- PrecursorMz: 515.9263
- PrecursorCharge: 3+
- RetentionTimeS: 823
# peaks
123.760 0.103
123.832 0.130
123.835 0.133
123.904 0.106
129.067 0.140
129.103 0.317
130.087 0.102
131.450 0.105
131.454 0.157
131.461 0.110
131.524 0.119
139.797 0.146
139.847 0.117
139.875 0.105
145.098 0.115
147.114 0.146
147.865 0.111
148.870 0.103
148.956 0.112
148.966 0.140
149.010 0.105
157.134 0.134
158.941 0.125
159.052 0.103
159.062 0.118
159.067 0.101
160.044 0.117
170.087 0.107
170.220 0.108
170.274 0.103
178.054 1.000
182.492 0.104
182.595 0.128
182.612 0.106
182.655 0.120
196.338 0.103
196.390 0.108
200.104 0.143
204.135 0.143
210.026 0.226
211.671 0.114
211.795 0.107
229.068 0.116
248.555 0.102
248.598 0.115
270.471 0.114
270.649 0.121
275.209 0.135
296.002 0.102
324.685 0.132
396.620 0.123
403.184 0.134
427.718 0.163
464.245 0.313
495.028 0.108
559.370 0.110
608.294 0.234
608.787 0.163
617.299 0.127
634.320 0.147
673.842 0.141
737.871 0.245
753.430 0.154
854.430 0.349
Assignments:
129.067,b2
129.103,y1-H2O
130.087,y1-NH3
147.114,y1
200.104,b3
275.209,y2
608.294,y10-H2O++
608.787,y10-NH3++
617.299,y10++
673.842,y11++
737.871,y13++
Match: AGAIQSHQAYDEKK [strong]
Mods: none
Precursor error: -0.8 ppm
Explained intensity: 20%
Source protein: Protein translocase subunit SecA (secA, Q1PUK6)
Protein positions: 160-173
Taxon: Kuenenia stuttgartiensis
Stretches of unproven order: Q5-E12

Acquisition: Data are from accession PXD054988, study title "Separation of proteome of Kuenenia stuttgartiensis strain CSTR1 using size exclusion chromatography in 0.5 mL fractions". The specimen is from Candidatus Kuenenia stuttgartensis. Conditions of this sample: run type: fraction series; strain: CSTR1; material: cell extract; extract: size exclusion fraction F17 (0.5 mL); fraction: F17. The sample was digested using trypsin. Fragmentation was carried out by HCD, with Orbitrap Fusion as the instrument.